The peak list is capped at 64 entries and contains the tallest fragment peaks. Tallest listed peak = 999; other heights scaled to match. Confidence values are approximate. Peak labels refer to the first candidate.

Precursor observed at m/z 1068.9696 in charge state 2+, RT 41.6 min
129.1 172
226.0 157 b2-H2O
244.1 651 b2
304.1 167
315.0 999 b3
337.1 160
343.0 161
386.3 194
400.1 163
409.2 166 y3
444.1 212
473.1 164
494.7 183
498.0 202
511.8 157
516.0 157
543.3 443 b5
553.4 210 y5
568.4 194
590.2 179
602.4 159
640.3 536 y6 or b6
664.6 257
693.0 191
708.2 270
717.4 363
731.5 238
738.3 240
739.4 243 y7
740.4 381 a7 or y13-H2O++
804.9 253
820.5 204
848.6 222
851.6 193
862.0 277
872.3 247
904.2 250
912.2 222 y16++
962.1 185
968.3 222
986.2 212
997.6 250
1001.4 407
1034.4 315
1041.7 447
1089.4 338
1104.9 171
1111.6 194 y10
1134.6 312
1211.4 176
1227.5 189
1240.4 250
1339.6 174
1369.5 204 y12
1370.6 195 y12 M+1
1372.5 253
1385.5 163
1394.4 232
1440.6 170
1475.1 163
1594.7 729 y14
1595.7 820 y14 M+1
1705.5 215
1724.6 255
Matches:
1. NEAVEPQEEDEQVSSGFSR (99%)
Modifications: none | Calculated monoisotopic mass: 2135.9243 Da | Mass error: +0.1 ppm | Explained intensity: 36% | Bond coverage: 8 of 18 | Neutral mass: 2135.925 Da | Order taken from the database: N1-E2, V4-E5, P6-Q7, D10-Q12, V13-S14, S15-G16, F17-R19

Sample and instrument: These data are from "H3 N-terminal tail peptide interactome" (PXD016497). The sample was obtained from Xenopus laevis. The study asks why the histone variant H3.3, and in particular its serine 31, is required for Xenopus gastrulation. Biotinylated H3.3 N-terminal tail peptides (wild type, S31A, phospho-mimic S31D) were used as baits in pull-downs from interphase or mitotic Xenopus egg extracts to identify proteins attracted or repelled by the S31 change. Conditions of this sample: material: egg extract; extract: biotinylated H3.3 N-terminal tail peptide pull-down, streptavidin beads. Proteolytic enzyme: trypsin. Mass spectrometer Orbitrap Fusion, fragmentation HCD. Expect fragment mass errors of up to 0.5 m/z.